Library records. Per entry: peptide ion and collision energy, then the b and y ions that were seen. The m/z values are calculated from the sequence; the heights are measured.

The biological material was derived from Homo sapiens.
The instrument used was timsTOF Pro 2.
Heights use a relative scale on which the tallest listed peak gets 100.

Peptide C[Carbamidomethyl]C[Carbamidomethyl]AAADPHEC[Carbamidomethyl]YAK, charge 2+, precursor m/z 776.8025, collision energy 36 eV
[218.150, 19] [y_2]
[321.069, 71] [b_2]
[381.213, 14] [y_3]
[392.106, 77] [b_3]
[463.143, 58] [b_4]
[534.180, 36] [b_5]
[541.244, 44] [y_4]
[649.207, 100] [b_6]
[670.286, 22] [y_5]
[807.345, 25] [y_6]
[883.319, 28] [b_8]
[904.398, 72] [y_7]
[1012.361, 13] [b_9]
[1019.425, 48] [y_8]
[1090.462, 21] [y_9]
[1161.499, 39] [y_10]
[1172.392, 16] [b_10]
[1232.536, 34] [y_11]
[1335.455, 38] [b_11]
[1406.492, 16] [b_12]

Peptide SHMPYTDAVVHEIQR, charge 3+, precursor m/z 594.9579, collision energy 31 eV
[303.178, 65] [y_2]
[356.139, 67] [b_3]
[453.191, 48] [b_4]
[476.272, 60] [y_8^2]
[545.304, 43] [y_4]
[682.363, 100] [y_5]
[714.367, 52] [y_12^2]
[779.888, 87] [y_13^2]
[781.432, 33] [y_6]
[903.367, 33] [b_8]
[951.537, 48] [y_8]
[1167.612, 26] [y_10]
[1330.675, 31] [y_11]

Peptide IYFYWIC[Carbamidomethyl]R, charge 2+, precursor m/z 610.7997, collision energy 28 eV
[277.155, 17] [b_2]
[335.150, 13] [y_2]
[424.223, 43] [b_3]
[448.234, 19] [y_3]
[587.286, 2] [b_4]
[634.313, 36] [y_4]
[773.366, 12] [b_5]
[797.376, 40] [y_5]
[886.450, 8] [b_6]
[944.445, 100] [y_6]
[1107.508, 18] [y_7]

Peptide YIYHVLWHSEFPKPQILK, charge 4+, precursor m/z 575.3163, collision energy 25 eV
[260.197, 69] [y_2]
[277.155, 77] [b_2]
[373.281, 69] [y_3]
[485.808, 100] [y_8^2]
[501.340, 67] [y_4]
[556.787, 93] [b_8^2]
[577.277, 34] [b_4]
[593.845, 56] [y_10^2]
[598.392, 84] [y_5]
[662.375, 63] [y_11^2]
[664.825, 73] [b_10^2]
[676.345, 55] [b_5]
[738.359, 11] [b_11^2]
[755.414, 65] [y_12^2]
[789.429, 81] [b_6]
[811.956, 77] [y_13^2]
[823.540, 82] [y_7]
[861.490, 62] [y_14^2]
[970.608, 44] [y_8]
[975.509, 69] [b_7]